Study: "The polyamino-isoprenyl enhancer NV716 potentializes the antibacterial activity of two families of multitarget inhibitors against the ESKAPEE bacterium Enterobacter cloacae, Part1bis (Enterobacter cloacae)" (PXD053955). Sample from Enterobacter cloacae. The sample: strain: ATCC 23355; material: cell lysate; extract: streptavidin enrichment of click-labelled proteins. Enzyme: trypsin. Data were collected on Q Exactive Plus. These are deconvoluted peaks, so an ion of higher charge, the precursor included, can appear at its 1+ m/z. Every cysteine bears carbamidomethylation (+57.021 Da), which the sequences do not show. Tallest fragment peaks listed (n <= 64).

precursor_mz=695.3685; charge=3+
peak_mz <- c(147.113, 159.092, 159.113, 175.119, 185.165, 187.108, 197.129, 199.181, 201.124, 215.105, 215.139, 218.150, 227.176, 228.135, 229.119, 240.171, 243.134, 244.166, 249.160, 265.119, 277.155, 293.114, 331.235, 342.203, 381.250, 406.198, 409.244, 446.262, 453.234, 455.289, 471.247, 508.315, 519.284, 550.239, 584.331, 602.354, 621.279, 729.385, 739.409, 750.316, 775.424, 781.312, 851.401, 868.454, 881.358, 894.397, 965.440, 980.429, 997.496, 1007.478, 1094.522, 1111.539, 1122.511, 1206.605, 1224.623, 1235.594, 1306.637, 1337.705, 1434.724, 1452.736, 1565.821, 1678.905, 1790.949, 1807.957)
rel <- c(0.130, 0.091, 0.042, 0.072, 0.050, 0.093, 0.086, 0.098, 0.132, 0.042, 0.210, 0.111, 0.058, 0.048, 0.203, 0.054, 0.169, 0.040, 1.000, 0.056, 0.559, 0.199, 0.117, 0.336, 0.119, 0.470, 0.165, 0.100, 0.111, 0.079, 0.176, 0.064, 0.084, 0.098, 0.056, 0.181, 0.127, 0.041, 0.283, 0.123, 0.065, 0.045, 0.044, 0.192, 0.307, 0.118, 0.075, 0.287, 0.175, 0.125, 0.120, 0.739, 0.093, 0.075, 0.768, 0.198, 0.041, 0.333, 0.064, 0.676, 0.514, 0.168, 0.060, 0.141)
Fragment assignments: 147.113 y1+, 187.108 internal VD-CO, 199.181 internal II-CO, 201.124 y2-NH3+, 215.105 internal VD, 215.139 internal EI-CO, 218.150 y2+, 227.176 internal II, 228.135 internal IN, 229.119 internal ID, 243.134 internal EI, 249.160 a2+, 265.119 internal YE-CO, 277.155 b2+, 293.114 internal YE, 331.235 y3+, 342.203 internal IID, 406.198 b3+, 446.262 y4+, 455.289 internal IIDI, 471.247 internal EIID, 519.284 b4+, 602.354 y6+, 729.385 b6-H2O+, 739.409 y7+, 868.454 y8+, 997.496 y9+, 1094.522 y10-NH3+, 1111.539 y10+, 1206.605 y11-H2O+, 1224.623 y11+, 1337.705 y12+, 1434.724 y13-H2O+, 1452.736 y13+, 1565.821 y14+, 1678.905 y15+, 1807.957 y16+
Potential peptides: {"LYEIIDIINEEHGVDLAK": "99%"}
Chemical formula: C94H150N22O31; Calculated monoisotopic mass: 2083.0837 Da; Precursor mass error: -0.0 ppm; Share of listed intensity explained: 76%; Bond coverage: 15 of 17; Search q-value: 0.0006; Precursor neutral mass: 2083.084 Da; Residues whose order the peaks leave open: L1-Y2, G13-V14